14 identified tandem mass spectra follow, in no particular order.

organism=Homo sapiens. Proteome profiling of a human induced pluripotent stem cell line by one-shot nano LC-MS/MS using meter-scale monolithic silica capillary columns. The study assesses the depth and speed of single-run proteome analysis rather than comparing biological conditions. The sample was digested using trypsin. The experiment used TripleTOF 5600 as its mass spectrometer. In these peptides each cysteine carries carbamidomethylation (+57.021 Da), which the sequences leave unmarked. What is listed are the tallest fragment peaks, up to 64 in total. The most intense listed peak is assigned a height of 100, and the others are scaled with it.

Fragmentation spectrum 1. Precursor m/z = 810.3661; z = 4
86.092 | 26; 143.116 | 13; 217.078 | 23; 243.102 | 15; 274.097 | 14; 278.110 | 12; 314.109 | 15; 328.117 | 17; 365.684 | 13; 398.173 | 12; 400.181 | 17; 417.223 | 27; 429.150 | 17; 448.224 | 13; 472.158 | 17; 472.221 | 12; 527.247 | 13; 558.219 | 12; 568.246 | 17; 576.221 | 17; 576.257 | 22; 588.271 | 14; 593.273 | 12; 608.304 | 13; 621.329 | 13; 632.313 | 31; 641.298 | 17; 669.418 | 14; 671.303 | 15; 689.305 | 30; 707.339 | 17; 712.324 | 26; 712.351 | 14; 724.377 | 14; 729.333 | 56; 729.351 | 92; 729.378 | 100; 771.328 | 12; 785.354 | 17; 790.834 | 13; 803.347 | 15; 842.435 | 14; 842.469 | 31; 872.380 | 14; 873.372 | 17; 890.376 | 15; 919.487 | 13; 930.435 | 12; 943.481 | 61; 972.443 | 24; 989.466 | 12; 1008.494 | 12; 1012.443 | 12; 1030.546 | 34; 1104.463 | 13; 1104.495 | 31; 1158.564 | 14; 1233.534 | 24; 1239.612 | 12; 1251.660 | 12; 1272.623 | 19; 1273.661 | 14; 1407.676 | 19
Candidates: {"TPDDFLNSVDEMDTGDTINQSTLPSQQNR": "99%"}
Modified residues: none
Order taken from the database: T1-D4, M12-I18, S25-Q26, Q27-R29
Fragment matches:
  217.078 int. DT
  400.181 y3-NH3
  417.223 y3
  429.150 b4
  558.219 b5-H2O
  576.221 b5
  632.313 y5
  671.303 b6-H2O
  689.305 b6
  712.324 y6-NH3
  729.351 y6
  785.354 b7-H2O
  803.347 b7
  842.435 y7
  872.380 b8-H2O
  873.372 b8-NH3
  890.376 b8
  943.481 y8
  972.443 b9-NH3
  989.466 b9
  1030.546 y9
  1104.495 b10
  1158.564 y10
  1233.534 b11
  1272.623 y11

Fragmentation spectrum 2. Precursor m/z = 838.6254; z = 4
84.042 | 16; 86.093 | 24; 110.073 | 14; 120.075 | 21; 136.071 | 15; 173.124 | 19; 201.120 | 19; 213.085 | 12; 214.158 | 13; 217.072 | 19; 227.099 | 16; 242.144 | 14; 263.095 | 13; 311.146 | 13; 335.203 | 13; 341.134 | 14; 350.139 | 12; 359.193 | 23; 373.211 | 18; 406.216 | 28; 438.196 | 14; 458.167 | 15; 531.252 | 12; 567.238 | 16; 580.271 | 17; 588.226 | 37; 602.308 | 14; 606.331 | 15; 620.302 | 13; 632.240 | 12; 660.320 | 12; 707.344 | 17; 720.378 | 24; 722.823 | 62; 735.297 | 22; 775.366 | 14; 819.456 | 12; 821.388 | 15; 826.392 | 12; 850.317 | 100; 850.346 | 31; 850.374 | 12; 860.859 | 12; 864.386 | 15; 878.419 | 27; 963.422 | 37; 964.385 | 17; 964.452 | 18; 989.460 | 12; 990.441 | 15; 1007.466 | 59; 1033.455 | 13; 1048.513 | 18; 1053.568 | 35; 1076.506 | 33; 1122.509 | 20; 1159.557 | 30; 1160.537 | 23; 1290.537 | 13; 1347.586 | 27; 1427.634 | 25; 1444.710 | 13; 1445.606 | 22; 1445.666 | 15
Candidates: {"RDNSDFDLLTVSETANEPPQDEGNSFNSPR": "90%"}
Modified residues: none
Order taken from the database: R1-D5, T10-E17, P19-D21, S25-R30
Fragment matches:
  438.196 int. NEPP
  567.238 int. PPQDE
  580.271 b10-H2O 2+
  588.226 b5
  602.308 y5-H2O
  707.344 y6
  722.823 y13 2+
  735.297 b6
  821.388 y7
  850.346 b7
  878.419 y8
  963.422 b8
  989.460 y9-H2O
  990.441 y9-NH3
  1007.466 y9
  1076.506 b9
  1159.557 b10-H2O
  1160.537 b10-NH3
  1347.586 y12
  1427.634 y13-NH3

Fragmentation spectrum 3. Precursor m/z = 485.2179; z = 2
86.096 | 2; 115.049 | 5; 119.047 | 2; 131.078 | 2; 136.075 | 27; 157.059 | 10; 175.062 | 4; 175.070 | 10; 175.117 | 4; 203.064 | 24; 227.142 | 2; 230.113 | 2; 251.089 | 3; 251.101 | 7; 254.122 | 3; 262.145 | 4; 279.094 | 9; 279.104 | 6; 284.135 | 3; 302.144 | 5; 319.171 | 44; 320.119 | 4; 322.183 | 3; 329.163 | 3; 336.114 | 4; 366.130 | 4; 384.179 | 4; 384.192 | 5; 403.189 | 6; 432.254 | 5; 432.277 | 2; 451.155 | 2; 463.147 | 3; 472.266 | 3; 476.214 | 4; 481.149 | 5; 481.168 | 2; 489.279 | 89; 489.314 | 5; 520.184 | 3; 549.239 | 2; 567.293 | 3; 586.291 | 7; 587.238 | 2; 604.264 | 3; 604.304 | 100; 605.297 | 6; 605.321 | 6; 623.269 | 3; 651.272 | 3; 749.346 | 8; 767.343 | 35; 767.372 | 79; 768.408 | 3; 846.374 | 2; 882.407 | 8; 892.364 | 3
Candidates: {"SDYDGIGSR": "99%"}
Modified residues: none
Order taken from the database: G7-S8
Fragment matches:
  86.096 imm. L/I
  136.075 imm. Y
  175.070 a2
  175.117 y1
  203.064 b2
  302.144 y3-NH3
  319.171 y3
  366.130 b3
  384.192 y7 2+
  432.254 y4
  463.147 b4-H2O
  476.214 parent-H2O 2+
  481.149 b4
  489.279 y5
  586.291 y6-H2O
  604.304 y6
  623.269 a6
  651.272 b6
  749.346 y7-H2O
  767.372 y7
  882.407 y8

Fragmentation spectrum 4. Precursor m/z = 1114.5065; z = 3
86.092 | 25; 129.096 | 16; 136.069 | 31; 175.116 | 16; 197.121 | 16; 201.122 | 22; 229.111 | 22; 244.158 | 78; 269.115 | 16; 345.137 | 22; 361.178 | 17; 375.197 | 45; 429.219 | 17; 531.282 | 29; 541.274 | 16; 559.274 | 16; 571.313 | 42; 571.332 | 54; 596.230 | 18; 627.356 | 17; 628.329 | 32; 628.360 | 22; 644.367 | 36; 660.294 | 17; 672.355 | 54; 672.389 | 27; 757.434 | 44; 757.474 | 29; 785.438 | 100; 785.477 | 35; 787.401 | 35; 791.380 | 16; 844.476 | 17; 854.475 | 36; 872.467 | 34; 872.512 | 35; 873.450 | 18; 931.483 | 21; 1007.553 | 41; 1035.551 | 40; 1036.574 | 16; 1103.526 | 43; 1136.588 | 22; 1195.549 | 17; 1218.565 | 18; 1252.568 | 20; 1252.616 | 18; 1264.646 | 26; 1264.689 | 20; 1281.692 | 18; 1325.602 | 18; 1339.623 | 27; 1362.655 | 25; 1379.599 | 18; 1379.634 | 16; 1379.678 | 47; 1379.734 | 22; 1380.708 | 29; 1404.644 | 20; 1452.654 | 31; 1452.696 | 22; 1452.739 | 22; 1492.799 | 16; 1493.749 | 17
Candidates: {"REVSSLLSYTQDLTGDGDGEDGDGSDTPVMPK": "90%"}
Modified residues: none
Order taken from the database: R1-S5, L13-S25, D26-T27, P28-V29, M30-K32
Fragment matches:
  345.137 int. TQD
  375.197 y3
  531.282 a5
  541.274 b5-H2O
  559.274 b5
  571.332 y5
  644.367 a6
  672.355 b6
  785.438 b7
  787.401 y7
  854.475 b8-H2O
  872.467 b8
  1007.553 a9
  1035.551 b9
  1136.588 b10
  1264.646 b11
  1362.655 b12-NH3
  1379.678 b12

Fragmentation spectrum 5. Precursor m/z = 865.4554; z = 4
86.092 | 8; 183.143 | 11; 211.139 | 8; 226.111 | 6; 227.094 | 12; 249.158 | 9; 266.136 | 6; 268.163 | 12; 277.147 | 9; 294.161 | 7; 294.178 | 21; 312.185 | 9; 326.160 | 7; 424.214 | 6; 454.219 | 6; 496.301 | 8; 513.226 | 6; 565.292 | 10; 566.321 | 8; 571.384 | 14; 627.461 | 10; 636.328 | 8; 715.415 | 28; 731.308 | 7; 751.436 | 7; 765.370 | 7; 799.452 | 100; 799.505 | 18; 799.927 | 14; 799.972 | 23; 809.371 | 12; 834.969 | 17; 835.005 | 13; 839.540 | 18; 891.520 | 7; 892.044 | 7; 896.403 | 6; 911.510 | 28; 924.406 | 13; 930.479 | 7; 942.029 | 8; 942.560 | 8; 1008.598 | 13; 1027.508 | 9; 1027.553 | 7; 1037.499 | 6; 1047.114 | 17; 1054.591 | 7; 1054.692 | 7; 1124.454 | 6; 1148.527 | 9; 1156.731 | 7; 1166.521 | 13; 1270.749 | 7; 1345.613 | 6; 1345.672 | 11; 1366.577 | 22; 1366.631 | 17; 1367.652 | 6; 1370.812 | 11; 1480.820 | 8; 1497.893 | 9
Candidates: {"EAPAGPLEEDDLEPLTLAPAPAPRPPQDLIGLR": "90%"}
Modified residues: none
Order taken from the database: E1-L7, E9-D11, L12-E13, P14-L15, P19-A20, P21-R24, P26-D28, L29-R33
Fragment matches:
  268.163 int. GPL
  565.292 int. PAGPLE
  571.384 y5
  636.328 b7
  715.415 y13 2+
  765.370 b8
  799.452 y15 2+
  834.969 y16 2+
  891.520 y17 2+
  911.510 y8
  942.029 y18 2+
  1008.598 y9
  1047.114 y20 2+
  1124.454 b11
  1366.577 b13

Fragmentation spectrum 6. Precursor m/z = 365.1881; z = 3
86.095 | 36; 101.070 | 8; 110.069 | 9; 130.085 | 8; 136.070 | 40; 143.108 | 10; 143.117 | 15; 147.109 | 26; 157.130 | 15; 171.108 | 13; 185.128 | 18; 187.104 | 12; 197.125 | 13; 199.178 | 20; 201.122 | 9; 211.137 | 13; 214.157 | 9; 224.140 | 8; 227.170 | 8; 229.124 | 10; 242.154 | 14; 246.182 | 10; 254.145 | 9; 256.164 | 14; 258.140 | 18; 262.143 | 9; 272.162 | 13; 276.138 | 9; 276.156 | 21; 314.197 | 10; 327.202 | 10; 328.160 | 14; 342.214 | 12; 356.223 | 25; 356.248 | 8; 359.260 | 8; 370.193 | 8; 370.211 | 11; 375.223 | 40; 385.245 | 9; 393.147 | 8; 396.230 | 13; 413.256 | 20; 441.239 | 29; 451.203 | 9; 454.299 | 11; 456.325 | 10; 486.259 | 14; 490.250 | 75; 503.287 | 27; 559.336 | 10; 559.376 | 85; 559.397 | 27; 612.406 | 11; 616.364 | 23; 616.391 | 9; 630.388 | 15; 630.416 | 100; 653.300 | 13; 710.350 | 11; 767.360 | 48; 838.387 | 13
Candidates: {"ALAAGGYDVEK": "99%"}
Modified residues: none
Order taken from the database: A1-L2, E10-K11
Fragment matches:
  86.095 imm. L/I
  130.085 y1-NH3
  185.128 b2
  256.164 b3
  258.140 y2-H2O
  276.156 y2
  327.202 b4
  375.223 y3
  441.239 b6
  490.250 y4
  767.360 y7
  838.387 y8

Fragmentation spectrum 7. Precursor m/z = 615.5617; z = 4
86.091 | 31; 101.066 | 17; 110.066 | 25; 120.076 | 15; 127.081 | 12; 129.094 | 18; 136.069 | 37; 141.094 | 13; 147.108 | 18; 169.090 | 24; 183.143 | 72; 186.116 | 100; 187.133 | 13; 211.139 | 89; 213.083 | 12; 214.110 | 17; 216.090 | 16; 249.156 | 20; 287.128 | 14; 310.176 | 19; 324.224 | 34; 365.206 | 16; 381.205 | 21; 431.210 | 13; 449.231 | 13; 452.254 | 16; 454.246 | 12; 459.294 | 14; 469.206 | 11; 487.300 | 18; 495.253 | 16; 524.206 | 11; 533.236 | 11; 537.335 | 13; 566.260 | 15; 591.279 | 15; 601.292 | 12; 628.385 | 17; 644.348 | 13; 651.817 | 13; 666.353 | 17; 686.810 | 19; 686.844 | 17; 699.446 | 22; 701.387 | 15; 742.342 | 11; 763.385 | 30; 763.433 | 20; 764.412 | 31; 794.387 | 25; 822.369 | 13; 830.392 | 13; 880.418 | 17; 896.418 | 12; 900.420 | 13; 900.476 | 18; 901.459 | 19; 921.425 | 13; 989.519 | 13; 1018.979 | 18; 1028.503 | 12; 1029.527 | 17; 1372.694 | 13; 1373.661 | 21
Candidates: {"NVPILYTASQACLQHPDVAAYK": "90%"}
Modified residues: only the fixed ones
Order taken from the database: N1-L5, T7-A8, S9-Q10, A11-C12, Q14-H15, D17-V18, Y21-K22
Fragment matches:
  310.176 y2
  381.205 y10 3+
  452.254 y4
  537.335 b5
  666.353 y6
  686.844 y12 2+
  742.342 y13-NH3 2+
  763.385 y7
  794.387 y14 2+
  880.418 y16 2+
  1028.503 y9
  1372.694 y12

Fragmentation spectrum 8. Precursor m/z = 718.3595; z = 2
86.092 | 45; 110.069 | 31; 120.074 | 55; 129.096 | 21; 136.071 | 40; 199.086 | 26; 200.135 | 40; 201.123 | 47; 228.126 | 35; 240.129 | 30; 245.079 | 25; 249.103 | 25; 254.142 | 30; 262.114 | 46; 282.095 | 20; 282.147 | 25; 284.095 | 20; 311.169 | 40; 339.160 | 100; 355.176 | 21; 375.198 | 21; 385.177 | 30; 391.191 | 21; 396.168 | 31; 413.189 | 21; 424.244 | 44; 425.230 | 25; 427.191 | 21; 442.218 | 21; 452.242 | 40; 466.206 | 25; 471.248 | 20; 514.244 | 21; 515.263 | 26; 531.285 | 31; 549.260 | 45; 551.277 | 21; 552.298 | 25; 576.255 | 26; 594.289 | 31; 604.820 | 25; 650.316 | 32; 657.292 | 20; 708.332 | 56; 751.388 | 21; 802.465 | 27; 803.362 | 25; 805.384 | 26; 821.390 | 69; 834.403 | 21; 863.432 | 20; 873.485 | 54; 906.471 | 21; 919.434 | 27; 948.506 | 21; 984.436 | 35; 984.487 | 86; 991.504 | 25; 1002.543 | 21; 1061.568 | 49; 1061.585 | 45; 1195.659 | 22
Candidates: {"(-17.03)-QLGGLYINFNADK": "90%"}
Modified residues: cyclisation to pyroglutamate on the N-terminus
Order taken from the database: Q1-G3, Y6-I7, F9-K13
Fragment matches:
  282.147 b3
  339.160 b4
  452.242 b5
  594.289 y5
  708.332 y6
  984.487 y8

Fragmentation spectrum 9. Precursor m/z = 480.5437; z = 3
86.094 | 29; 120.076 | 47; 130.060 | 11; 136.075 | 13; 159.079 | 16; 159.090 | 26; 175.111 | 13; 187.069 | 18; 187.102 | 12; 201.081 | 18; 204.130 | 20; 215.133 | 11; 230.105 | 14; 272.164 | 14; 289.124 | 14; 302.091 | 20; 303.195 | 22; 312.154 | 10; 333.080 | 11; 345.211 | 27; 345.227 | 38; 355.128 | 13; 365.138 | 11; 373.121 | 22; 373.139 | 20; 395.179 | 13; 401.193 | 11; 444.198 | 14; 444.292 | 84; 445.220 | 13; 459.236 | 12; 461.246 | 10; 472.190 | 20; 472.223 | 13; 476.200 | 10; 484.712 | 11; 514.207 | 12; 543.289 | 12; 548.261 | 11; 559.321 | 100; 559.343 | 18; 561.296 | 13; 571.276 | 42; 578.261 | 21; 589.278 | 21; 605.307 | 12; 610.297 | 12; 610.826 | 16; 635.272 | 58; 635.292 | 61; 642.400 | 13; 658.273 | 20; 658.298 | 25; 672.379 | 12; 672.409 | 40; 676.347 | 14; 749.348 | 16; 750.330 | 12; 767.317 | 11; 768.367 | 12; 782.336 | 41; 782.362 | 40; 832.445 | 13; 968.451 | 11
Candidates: {"DGEAVWFGCDVGK": "99%"}
Modified residues: only the fixed ones
Order taken from the database: D1-E3, C9-D10, G12-K13
Fragment matches:
  159.090 imm. W
  187.102 y2-NH3
  204.130 y2
  302.091 b3
  303.195 y3
  355.128 b4-H2O
  373.139 b4
  401.193 y4-NH3
  472.190 b5
  476.200 y8-NH3 2+
  484.712 y8 2+
  578.261 y5
  635.272 y6
  658.273 b6
  782.362 y7

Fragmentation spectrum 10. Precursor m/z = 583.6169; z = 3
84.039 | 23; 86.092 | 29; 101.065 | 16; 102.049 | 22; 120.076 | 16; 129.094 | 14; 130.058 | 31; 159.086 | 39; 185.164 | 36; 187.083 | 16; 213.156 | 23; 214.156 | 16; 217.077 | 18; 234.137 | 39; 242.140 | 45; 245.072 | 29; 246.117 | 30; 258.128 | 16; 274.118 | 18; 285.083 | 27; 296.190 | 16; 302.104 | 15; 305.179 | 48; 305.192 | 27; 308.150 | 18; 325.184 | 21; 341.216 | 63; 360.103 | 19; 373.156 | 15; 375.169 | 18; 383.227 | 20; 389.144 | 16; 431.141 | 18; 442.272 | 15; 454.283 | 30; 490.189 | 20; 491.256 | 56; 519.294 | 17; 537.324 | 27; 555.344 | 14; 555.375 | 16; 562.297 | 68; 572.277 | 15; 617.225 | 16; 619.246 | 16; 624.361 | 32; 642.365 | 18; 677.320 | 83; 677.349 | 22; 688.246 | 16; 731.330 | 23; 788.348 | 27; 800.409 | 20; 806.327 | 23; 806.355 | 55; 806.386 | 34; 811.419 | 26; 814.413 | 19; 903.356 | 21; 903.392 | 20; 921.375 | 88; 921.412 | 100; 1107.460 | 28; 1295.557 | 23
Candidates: {"VLQLTSWDEDAWASK": "99%"}
Modified residues: none
Order taken from the database: V1-L2, A13-K15
Fragment matches:
  185.164 a2
  213.156 b2
  305.179 y3
  341.216 b3
  360.103 int. DED
  389.144 int. SWD
  490.189 int. TSWD
  491.256 y4
  537.324 b5-H2O
  555.344 b5
  562.297 y5
  624.361 b6-H2O
  642.365 b6
  677.320 y6
  788.348 y7-H2O
  806.355 y7
  811.419 b7-NH3
  903.392 y8-H2O
  921.375 y8
  1107.460 y9
  1295.557 y11

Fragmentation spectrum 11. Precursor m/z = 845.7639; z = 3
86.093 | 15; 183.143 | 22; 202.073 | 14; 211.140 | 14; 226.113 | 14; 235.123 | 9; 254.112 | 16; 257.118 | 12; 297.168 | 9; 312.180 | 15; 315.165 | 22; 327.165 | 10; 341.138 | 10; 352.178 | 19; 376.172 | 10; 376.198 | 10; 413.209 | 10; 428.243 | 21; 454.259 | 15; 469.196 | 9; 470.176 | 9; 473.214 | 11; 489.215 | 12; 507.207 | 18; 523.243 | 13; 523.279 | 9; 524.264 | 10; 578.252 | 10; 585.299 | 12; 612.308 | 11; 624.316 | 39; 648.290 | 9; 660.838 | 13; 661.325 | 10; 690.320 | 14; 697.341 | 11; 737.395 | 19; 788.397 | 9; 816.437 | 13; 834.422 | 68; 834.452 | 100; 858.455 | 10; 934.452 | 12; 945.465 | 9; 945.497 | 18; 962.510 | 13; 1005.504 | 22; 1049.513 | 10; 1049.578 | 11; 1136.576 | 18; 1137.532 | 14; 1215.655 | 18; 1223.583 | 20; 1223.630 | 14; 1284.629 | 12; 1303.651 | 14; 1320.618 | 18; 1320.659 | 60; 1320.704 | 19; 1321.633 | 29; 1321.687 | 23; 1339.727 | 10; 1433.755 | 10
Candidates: {"NSILASSGFGAPLPSSSQPLTFGSGR": "99%"}
Modified residues: none
Order taken from the database: N1-I3, A5-G10, T21-F22, G23-R26
Fragment matches:
  315.165 b3
  376.198 y4
  428.243 b4
  612.308 y12 2+
  624.316 y6
  660.838 y13 2+
  737.395 y7
  816.437 y8-H2O
  834.452 y8
  934.452 b10
  945.465 y9-NH3
  962.510 y9
  1005.504 b11
  1136.576 y11
  1215.655 b13
  1223.583 y12
  1303.651 y13-NH3
  1320.659 y13
  1433.755 y14

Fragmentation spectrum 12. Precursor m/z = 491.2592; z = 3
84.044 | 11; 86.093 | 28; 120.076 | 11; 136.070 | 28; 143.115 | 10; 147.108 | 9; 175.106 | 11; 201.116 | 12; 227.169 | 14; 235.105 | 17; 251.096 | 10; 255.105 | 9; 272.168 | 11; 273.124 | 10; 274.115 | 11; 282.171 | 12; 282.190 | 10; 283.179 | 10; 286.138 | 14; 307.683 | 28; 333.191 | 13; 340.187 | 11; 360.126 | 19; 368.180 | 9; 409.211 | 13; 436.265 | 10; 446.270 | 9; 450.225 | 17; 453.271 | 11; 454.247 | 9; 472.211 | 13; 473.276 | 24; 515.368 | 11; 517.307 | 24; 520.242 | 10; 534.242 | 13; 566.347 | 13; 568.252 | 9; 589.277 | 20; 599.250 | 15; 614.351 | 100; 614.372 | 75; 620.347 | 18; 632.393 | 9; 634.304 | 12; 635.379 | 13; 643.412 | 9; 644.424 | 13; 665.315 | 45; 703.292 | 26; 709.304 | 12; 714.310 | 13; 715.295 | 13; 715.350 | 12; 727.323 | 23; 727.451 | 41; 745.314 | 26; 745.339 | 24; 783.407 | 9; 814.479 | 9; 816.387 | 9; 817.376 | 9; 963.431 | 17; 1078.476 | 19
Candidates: {"GGGTLCAQLPALWK": "90%"}
Modified residues: only the fixed ones
Order taken from the database: G1-T4, L5-Q8, W13-K14
Fragment matches:
  84.044 imm. Q-NH3
  86.093 imm. L/I
  255.105 b4-H2O
  273.124 b4
  307.683 y5 2+
  333.191 y2
  446.270 y3
  517.307 y4
  599.250 b7-H2O
  614.372 y5
  727.323 b8-H2O
  727.451 y6
  745.339 b8

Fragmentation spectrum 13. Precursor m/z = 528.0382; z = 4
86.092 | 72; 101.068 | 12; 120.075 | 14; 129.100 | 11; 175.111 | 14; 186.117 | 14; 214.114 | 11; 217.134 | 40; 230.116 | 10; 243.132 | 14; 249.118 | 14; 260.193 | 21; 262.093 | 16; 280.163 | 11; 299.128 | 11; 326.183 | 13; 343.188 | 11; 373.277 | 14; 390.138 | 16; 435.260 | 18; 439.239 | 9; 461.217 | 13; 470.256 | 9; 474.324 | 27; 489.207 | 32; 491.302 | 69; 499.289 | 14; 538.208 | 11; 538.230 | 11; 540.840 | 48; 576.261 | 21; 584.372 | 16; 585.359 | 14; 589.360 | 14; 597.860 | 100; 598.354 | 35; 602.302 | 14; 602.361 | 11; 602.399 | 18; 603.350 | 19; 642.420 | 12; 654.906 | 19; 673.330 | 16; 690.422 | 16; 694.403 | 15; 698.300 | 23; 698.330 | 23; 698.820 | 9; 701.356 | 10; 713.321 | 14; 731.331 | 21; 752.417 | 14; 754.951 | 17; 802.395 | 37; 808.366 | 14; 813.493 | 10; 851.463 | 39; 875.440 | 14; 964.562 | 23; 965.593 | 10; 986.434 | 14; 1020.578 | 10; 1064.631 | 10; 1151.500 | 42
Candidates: {"TCQVLEALNVLVNRPNIR": "90%"}
Modified residues: only the fixed ones
Order taken from the database: T1-Q3, A7-L8, L11-R14, P15-R18
Fragment matches:
  390.138 b3
  461.217 a4
  470.256 int. QVLE
  489.207 b4
  491.302 y8 2+
  499.289 y4
  540.840 y9 2+
  597.860 y10 2+
  602.302 b5
  713.321 b6-H2O
  731.331 b6
  752.417 y6-NH3
  964.562 y8-NH3

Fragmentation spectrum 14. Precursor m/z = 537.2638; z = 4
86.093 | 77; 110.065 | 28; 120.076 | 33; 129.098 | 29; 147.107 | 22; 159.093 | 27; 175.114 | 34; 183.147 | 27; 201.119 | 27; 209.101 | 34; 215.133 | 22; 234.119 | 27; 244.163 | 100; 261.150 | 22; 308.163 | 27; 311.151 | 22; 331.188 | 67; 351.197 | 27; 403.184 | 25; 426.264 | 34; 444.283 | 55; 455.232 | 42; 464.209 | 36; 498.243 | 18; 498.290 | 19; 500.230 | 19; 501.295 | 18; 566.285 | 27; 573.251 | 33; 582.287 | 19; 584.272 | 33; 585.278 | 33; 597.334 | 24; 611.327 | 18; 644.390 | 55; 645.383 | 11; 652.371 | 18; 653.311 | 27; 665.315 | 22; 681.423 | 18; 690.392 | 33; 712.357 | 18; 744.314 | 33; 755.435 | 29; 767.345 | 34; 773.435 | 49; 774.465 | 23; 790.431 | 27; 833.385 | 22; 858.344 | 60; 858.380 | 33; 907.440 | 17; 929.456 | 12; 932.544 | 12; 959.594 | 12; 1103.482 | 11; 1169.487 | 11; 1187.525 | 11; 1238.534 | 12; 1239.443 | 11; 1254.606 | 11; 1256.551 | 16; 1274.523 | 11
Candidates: {"AHVFECNLESSVESIISPK": "99%"}
Modified residues: only the fixed ones
Order taken from the database: A1-H2, L8-S10, S14-I15, P18-K19
Fragment matches:
  86.093 imm. L/I
  209.101 b2
  244.163 y2
  308.163 b3
  331.188 y3
  426.264 y4-H2O
  444.283 y4
  455.232 b4
  584.272 b5
  644.390 y6
  744.314 b6
  755.435 y7-H2O
  773.435 y7
  858.344 b7
  1169.487 b10-H2O
  1187.525 b10
  1256.551 b11-H2O
  1274.523 b11